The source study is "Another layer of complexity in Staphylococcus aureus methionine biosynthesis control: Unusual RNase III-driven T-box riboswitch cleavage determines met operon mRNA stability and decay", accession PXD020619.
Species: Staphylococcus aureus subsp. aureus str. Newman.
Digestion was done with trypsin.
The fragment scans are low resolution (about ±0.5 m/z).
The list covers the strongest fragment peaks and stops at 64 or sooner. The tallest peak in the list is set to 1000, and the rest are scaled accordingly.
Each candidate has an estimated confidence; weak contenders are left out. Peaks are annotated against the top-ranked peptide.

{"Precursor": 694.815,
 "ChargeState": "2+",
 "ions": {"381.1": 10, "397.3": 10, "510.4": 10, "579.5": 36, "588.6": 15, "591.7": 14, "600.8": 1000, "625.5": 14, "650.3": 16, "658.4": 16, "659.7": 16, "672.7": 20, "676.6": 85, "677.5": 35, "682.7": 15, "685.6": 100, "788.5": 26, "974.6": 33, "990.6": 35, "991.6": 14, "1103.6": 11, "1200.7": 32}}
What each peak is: 510.4 -> y5, 788.5 -> y7, 1200.7 -> y11, 600.8 -> y11²⁺, 685.6 -> prec-H2O²⁺
Top hit: GMPEGEYDLGGQK(+8.01), probability 0.99
Modified residues: a heavy SILAC label on K13
Formula: C52[13C]6H89N13[15N]2O22S
Calculated mass: 1387.6169 Da
Share of listed intensity explained: 75%
Bond coverage: 3 of 12
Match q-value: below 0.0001
Species: Staphylococcus aureus
Order taken from the database: G1-M2, P3-E6, Y7-D8, L9-K13